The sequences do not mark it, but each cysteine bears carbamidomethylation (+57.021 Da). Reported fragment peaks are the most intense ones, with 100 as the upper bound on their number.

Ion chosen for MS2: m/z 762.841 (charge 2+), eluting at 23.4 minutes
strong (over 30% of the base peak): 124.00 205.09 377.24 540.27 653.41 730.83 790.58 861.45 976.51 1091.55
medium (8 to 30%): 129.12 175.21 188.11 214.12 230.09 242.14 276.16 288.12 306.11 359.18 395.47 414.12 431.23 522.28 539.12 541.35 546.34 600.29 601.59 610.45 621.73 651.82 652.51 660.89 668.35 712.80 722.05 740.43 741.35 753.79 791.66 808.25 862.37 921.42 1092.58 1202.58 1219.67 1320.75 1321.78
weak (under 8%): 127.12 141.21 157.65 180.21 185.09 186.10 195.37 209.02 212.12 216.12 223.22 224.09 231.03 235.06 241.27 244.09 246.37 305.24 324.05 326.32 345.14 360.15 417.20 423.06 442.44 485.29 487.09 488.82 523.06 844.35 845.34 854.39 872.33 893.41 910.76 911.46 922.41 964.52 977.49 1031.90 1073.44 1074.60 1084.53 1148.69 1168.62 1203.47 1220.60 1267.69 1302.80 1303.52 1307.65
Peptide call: GM(+15.99)TQDDAHIYTTR (confidence 0.99)
PTMs: oxidation on M2 | Molecular formula: C62H97N19O24S | Matched intensity: 62% | Bond coverage: 11 of 12 | Organism: Mycolicibacterium smegmatis | Measured neutral mass: 1523.667 Da
Assignments: 540.27 (y4), 790.58 (y6), 653.41 (y5), 1091.55 (y9), 861.45 (y7), 377.24 (y3), 976.51 (y8), 205.09 (b2), 1320.75 (y11), 660.89 (y11(2+)), 1219.67 (y10), 188.11 (b2-NH3), 1092.58 (y9+i), 175.21 (y1), 276.16 (y2), 541.35 (y4+i), 862.37 (y7+i), 431.23 (y7(2+)), 359.18 (y3-H2O), 546.34 (y9(2+)), 1202.58 (y10-NH3), 791.66 (y6+i), 306.11 (b3), 1321.78 (y11+i), 288.12 (b3-H2O), 610.45 (y10(2+)), 753.79 (p-H2O(2+)), 651.82 (y11-H2O(2+)), 522.28 (y4-H2O), 977.49 (y8+i), 488.82 (y8(2+)), 1220.60 (y10+i), 872.33 (b8), 1203.47 (y10-NH3+i), 1073.44 (y9-H2O), 854.39 (b8-H2O), 417.20 (b4-NH3)

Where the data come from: The sample was sourced from Mycolicibacterium smegmatis. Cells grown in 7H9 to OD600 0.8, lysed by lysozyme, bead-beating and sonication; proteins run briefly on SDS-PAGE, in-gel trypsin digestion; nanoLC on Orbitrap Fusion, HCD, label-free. Conditions of this sample: material: whole cells; medium: Middlebrook 7H9; time: mid-exponential phase (OD600 0.8); genotype: wild type. Enzymatic digestion was performed using trypsin. The spectra were recorded on Orbitrap Fusion. Fragment m/z values are accurate only to about 0.5.